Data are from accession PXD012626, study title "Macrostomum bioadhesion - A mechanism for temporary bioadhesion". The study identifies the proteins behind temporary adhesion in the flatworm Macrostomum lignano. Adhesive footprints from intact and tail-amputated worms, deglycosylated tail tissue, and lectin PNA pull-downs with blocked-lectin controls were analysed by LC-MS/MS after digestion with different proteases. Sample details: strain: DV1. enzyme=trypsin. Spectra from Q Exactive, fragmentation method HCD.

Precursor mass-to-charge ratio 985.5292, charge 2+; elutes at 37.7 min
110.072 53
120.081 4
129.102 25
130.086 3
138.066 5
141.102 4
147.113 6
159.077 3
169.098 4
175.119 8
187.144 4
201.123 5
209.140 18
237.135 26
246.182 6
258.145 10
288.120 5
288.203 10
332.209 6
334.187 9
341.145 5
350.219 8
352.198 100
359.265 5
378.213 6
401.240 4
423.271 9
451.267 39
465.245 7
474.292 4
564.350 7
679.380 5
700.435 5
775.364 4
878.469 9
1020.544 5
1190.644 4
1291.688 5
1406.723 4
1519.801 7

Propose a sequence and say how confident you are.
TLHVIDTGIGMTKEDLVK
Estimated probability: 0.90
Close rivals: none

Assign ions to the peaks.
110.07 = immonium H | 129.10 = y1-H2O | 130.09 = y1-NH3 | 147.11 = y1 | 159.08 = int(TG) | 187.14 = a2 | 209.14 = int(HV-CO) | 237.14 = int(HV) | 246.18 = y2 | 258.15 = int(KE) | 334.19 = b3-H2O | 350.22 = int(LHV) | 352.20 = b3 | 359.27 = y3 | 423.27 = a4 | 451.27 = b4 | 465.25 = int(HVID) | 474.29 = y4 | 564.35 = b5 | 679.38 = b6 | 878.47 = y16 2+ | 1020.54 = y9 | 1190.64 = y11 | 1291.69 = y12 | 1406.72 = y13 | 1519.80 = y14

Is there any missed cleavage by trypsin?
1, namely after K13.

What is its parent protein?
Histidine kinase/HSP90-like ATPase domain-containing protein (BOX15_Mlig026879g2, A0A267DKT5), residues 151 to 168 (not unique: other genes encoding it, 6).